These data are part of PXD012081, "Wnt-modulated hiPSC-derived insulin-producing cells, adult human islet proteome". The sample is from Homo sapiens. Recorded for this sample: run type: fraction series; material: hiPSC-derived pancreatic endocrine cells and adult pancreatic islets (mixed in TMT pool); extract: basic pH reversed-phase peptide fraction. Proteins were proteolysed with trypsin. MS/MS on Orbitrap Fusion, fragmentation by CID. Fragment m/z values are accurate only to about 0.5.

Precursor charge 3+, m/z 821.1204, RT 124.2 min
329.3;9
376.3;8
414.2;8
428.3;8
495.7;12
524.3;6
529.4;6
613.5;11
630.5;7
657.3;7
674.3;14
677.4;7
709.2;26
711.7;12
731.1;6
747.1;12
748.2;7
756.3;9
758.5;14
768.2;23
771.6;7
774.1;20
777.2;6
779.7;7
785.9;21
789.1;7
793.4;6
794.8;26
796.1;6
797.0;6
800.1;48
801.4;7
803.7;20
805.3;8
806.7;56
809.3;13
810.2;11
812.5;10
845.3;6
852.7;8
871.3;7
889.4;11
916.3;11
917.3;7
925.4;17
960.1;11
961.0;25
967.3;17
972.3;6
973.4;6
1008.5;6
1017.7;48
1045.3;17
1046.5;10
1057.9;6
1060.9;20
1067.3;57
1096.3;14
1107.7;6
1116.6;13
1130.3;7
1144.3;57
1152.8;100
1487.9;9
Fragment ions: b2 (428.3); b3 (529.4); y5-17 (657.3); y5 (674.3); y13^2 (709.2); y20^3 (711.7); b5 (758.5); y15^2 (809.3); b6 (845.3); y16^2 (852.7); y7-17 (871.3); y17^2 or b7 (916.3); y18^2 (967.3); y19-18^2 (1008.5); y19^2 (1017.7); b8 (1045.3); y20^2 (1067.3); a9 (1116.6); b20^2 or b9 (1144.3)
Matches:
1) [+229.1629]-VVTTQSAEVGAAETTLTELRR	0.99
Modifications: a TMT 6/10/11-plex tag on the N-terminus
Formula: C101[13C]4H182N29[15N]O37
Intensity explained: 35%
Bond coverage: 7 of 20
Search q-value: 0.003
Species: Homo sapiens